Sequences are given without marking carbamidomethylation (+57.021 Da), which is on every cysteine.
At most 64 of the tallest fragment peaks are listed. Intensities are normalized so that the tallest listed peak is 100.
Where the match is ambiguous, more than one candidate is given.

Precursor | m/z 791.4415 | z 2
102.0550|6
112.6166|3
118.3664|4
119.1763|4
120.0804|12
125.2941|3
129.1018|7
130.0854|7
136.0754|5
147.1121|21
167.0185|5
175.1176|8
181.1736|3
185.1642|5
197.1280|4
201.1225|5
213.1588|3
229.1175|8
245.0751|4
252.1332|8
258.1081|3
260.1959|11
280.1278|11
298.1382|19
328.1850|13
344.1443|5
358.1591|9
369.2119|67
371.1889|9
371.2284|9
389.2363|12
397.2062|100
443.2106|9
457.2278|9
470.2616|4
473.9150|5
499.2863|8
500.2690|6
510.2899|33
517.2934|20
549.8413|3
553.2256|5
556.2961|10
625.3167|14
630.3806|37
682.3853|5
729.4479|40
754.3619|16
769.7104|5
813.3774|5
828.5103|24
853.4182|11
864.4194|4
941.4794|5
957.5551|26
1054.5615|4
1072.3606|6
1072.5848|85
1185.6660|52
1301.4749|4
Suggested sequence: (-17.03)-QSVVLDEVVLQELK
P(correct): 99%
Molecular formula: C71H120N16O24
Theoretical neutral mass: 1580.8661 Da
Backbone bonds with an ion: 11 of 13
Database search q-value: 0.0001
Annotation:
102.0550,immonium E
129.1018,y1-H2O+
130.0854,y1-NH3+
147.1121,y1+
185.1642,int. VL-CO
201.1225,int. LD-CO
213.1588,int. VL
229.1175,int. LD
245.0751,int. DE
258.1081,int. QE
260.1959,y2+
280.1278,b3-H2O+
298.1382,b3+
328.1850,int. VLD
344.1443,int. DEV
358.1591,int. LDE
369.2119,a4+
371.1889,int. LQE
371.2284,y3-H2O+
389.2363,y3+
397.2062,b4+
443.2106,int. DEVV
457.2278,int. VLDE
470.2616,int. VLQE
499.2863,y4-H2O+
500.2690,y4-NH3+
510.2899,b5+
517.2934,y4+
625.3167,b6+
630.3806,y5+
729.4479,y6+
754.3619,b7+
828.5103,y7+
853.4182,b8+
957.5551,y8+
1072.5848,y9+
1185.6660,y10+

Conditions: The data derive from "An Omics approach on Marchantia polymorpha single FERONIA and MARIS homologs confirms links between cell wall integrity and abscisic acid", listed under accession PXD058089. Taxon: Marchantia polymorpha. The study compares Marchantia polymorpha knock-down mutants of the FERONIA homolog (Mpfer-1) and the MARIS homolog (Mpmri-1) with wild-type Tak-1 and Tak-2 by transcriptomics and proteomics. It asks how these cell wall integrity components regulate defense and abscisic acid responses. The sample: run type: fraction series; material: thallus with rhizoids; pooled conditions: Tak-1, Tak-2, Mpfer-1, Mpmri-1; extract: strong cation exchange fractionation; fraction: SCX fraction 6. Protease used: trypsin. Acquisition: HCD on Q Exactive Plus.